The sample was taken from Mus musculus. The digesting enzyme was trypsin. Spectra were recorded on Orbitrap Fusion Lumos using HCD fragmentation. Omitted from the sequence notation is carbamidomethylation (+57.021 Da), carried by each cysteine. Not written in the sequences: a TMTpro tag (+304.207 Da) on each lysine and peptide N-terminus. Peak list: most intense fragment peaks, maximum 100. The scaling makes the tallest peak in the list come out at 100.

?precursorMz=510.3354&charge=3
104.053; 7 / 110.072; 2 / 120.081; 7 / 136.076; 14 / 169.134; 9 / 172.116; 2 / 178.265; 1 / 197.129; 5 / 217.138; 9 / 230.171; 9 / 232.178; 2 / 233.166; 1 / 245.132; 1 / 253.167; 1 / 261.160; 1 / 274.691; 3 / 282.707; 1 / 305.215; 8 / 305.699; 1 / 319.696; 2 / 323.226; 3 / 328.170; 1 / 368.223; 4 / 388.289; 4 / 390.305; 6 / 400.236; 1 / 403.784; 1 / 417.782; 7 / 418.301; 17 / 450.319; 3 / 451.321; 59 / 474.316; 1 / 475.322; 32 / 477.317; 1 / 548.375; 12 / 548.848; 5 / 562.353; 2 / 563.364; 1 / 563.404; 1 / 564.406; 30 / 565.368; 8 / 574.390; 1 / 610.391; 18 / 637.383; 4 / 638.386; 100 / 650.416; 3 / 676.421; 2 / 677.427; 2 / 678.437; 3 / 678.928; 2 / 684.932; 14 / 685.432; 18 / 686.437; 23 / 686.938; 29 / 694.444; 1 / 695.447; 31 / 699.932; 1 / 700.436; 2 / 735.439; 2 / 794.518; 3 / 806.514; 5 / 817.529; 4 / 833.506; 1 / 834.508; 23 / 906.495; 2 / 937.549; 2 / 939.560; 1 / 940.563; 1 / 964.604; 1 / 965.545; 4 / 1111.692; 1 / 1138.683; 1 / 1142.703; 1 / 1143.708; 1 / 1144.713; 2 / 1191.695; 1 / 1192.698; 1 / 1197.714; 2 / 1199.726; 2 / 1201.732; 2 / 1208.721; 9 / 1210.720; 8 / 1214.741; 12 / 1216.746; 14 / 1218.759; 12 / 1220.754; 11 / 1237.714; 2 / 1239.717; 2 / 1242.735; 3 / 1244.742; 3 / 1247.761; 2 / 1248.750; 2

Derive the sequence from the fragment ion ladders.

Given a precursor m/z of 510.3354 and a charge of 3+, the neutral mass equals 1527.984 Da.

Beginning at water plus a proton (19.018), read the y ions from the C-terminus:
y1 451.321: +432.303 = K(+304.21)
y2 548.375: +97.054 = P
y3 695.447: +147.072 = F
y 1111.692: +416.245 = an unread stretch
Gap from the last y ion to MH+: 417.30 = L/I with the terminal +304.21

b series, read from the N-terminus, starting from a proton (1.007):
b1 418.301: +417.294 = L/I with the terminal +304.21
b2 565.368: +147.067 = F

Joining the ladders at b 565.368 and y 695.447: 269.18 = a gap, perhaps L/I + R

That gives LF[gap 269.18]FPK; these steps do not settle the rest. Mass does not tell L from I, so L stands for either.

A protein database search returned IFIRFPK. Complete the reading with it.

269.18 Da is IR, whose residues add up to 269.185.
The whole peptide comes to 1527.979 Da, against 1527.984 measured.

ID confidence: probable
Ion assignments:
m/z 451.32: y1
m/z 548.38: y2
m/z 274.69: y2^2
m/z 695.45: y3
m/z 1111.69: y6
m/z 418.30: b1
m/z 565.37: b2
m/z 417.78: b4^2
m/z 817.53: b4-17
m/z 964.60: b5-17
m/z 390.31: a1
m/z 120.08: immonium F
m/z 305.22: whole tag